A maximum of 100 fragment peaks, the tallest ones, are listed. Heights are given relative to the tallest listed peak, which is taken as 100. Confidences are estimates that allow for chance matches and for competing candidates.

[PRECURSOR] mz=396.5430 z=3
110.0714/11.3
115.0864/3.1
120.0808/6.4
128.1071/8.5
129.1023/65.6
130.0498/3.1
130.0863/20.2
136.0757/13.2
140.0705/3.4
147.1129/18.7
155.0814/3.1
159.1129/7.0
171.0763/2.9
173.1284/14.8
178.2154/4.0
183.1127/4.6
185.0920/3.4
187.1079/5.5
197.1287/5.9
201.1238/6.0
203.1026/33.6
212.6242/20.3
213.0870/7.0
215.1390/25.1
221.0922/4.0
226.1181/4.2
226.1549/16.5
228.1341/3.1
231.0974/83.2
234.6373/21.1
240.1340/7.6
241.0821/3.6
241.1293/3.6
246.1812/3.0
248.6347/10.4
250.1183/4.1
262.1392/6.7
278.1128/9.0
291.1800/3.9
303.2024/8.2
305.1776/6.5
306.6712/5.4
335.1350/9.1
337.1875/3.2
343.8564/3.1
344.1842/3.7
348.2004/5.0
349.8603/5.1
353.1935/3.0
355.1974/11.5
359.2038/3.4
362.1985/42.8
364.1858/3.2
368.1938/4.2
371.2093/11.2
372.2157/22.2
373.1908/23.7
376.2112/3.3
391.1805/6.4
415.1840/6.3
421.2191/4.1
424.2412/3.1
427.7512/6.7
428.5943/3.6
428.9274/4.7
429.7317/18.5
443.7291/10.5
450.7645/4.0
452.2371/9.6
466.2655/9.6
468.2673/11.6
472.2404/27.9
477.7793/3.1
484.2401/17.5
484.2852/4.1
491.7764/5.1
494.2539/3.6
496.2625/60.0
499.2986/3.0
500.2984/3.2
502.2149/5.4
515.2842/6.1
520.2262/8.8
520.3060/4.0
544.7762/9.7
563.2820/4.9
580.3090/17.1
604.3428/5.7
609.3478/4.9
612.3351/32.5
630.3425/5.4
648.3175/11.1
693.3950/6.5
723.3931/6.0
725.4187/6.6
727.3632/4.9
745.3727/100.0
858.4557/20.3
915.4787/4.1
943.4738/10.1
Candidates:
1) VTEIPKEEKD	near certain, 99%
Chemical formula: C51H86N12O20
Precursor error: -0.8 ppm
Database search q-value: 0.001
From protein: 60 kDa heat shock protein, mitochondrial (HSPD1, P10809)
Location: 546-555
Neutral mass: 1186.607 Da
Interpreted peaks: a2+ 173.1284, b2-H2O+ 183.1127, b2+ 201.1238, y2+ 262.1392, int(PKE-H2O) 337.1875, int(TEI) 344.1842, int(PKE) 355.1974, y6-H2O++ 364.1858, y6++ 373.1908, y3+ 391.1805, y7-NH3++ 421.2191, y7++ 429.7317, int(PKEE) 484.2401, y8++ 494.2539, y4-H2O+ 502.2149, int(KEEK) 515.2842, y4+ 520.2262, y9++ 544.7762, int(PKEEK) 612.3351, y5+ 648.3175, y6-H2O+ 727.3632, y6+ 745.3727, y7+ 858.4557

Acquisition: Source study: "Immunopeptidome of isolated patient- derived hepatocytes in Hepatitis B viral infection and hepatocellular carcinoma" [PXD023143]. Origin (species): Homo sapiens. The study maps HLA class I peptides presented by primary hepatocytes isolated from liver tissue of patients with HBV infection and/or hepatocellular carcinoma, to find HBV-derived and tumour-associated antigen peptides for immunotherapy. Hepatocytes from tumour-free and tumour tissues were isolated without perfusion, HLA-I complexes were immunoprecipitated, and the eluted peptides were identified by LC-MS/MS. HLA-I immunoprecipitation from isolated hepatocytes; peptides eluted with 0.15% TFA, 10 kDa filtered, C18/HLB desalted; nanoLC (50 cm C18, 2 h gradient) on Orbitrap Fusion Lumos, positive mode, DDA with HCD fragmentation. Recorded for this sample: extract: HLA-I bound peptides (immunoprecipitation). Protease: none. Note that the data were acquired on Orbitrap Fusion Lumos with HCD fragmentation.